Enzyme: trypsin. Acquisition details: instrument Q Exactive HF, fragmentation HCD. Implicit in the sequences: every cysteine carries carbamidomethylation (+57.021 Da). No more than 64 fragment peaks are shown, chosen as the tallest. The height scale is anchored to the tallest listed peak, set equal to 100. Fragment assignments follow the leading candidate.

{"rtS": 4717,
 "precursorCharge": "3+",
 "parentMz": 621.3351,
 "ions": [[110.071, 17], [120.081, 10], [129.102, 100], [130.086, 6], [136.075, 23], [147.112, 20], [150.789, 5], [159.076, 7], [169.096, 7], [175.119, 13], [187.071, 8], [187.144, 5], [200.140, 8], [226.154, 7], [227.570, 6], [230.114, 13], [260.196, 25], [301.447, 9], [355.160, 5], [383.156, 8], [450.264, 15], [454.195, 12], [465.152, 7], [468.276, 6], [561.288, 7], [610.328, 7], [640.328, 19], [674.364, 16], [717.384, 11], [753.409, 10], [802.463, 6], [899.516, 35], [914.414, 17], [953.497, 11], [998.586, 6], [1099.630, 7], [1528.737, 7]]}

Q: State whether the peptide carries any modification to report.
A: No modification to report.

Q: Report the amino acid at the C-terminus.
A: That is lysine (K).

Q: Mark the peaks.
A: 147.112: y(1) +K, 260.196: y(2) +L, 561.288: y(5) +EGD, 674.364: y(6) +L, 802.463: y(7) +K, 899.516: y(8) +P, 450.264: y(8)²⁺, 998.586: y(9) +V, 1099.630: y(10) +T, 200.140: b(2) +AK, 129.102: y(1)-H2O, 130.086: y(1)-NH3, 640.328: int. PKLEGD, 136.075: imm. Y

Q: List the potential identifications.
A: {"AKGEYDVTVPKLEGDLK": "99%"}

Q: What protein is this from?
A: AHNAK nucleoprotein (AHNAK, A0ABB5UP96), residues 959 to 975 (other genes whose proteins hold it: 16).

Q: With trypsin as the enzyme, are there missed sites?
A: 2 left uncut: after K2 and K11.

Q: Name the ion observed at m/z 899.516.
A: The peak at m/z 899.516 is the ion y(8), which here means the last 8 residues (PKLEGDLK), charge 1+.